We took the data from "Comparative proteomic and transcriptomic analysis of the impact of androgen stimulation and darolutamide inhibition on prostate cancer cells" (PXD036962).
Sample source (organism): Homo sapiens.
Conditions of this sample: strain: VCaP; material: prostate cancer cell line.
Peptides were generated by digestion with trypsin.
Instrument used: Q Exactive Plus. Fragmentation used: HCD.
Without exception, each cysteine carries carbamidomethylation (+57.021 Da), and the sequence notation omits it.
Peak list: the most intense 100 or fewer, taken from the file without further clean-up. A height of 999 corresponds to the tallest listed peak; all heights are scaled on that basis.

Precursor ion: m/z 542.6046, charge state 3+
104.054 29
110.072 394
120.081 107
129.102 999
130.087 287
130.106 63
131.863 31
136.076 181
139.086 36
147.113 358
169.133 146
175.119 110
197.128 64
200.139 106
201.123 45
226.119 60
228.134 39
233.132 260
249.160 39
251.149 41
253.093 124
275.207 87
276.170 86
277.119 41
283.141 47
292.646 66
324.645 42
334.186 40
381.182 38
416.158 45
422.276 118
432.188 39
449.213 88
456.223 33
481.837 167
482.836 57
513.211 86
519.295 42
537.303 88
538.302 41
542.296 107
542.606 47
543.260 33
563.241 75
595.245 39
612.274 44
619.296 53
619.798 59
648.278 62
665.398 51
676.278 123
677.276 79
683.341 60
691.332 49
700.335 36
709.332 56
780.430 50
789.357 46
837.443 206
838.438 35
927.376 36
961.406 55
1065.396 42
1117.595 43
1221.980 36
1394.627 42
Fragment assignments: y1 147.113 | y2 275.207 | y3 422.276 | y4 537.303 | y5 665.398 | y6 780.430 | y7 837.443 | y11^2+ 683.341 | b4 513.211 | b5 676.278 | b6 789.357 | b8 961.406 | y1-H2O 129.102 | y1-NH3 130.087 | y4-H2O 519.295 | b2-CH4SO 197.128 | b3-CH4SO 334.186 | b4-CH4SO 449.213 | b5-CH4SO 612.274 | a2 233.132 | a5 648.278 | p^3+ 542.606 | internal LH 251.149 | internal HD 253.093 | internal FK 276.170 | internal HDY 416.158 | Imm-M 104.054 | Imm-H 110.072 | Imm-F 120.081 | Imm-Y 136.076 | y1-H2O iso1 130.106 | y4 iso1 538.302 | b5 iso1 677.276
Assignment: M[Oxidation]LHDYIGDKDFKK
Confidence in the match: 99%
Other candidates: none close
PTMs: oxidation on M1 | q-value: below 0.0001 | Neutral mass: 1624.792 Da | Order not shown by the fragments: M1-L2, H3-D4